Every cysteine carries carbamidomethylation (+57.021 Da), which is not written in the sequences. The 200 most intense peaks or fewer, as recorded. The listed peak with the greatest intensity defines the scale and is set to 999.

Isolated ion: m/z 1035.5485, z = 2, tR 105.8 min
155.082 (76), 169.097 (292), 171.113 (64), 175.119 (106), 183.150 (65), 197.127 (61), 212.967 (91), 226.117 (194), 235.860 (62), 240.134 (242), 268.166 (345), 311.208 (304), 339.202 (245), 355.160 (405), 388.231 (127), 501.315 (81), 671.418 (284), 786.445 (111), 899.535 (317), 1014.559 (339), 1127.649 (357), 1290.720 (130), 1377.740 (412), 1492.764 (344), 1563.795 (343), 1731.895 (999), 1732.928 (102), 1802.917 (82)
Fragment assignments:
ion	m/z
int(GP)	155.082
int(PA)	169.097
b2+	171.113
y1+	175.119
int(GPA)	226.117
int(APA)	240.134
b3+	268.166
a4+	311.208
b4+	339.202
int(PAAD)	355.160
y4+	388.231
y5+	501.315
y7+	671.418
y8+	786.445
y9+	899.535
y10+	1014.559
y11+	1127.649
y12+	1290.720
y13+	1377.740
y14+	1492.764
y15+	1563.795
y17+	1731.895
y18+	1802.917
Leading candidate: IGPAPAADSYLDIDAVIAAAR (prob. 99%)
Modifications: none
Formula: C92H148N24O30
Intensity explained: 94%
Precursor neutral mass: 2069.082 Da

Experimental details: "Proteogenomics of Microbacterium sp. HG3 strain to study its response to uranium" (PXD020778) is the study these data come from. The sample comes from Microbacterium sp. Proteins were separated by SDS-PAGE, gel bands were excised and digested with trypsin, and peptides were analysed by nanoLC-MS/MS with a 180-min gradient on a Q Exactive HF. The sample: strain: HG3. Proteins were cut into peptides with trypsin. Spectra were acquired on Q Exactive HF.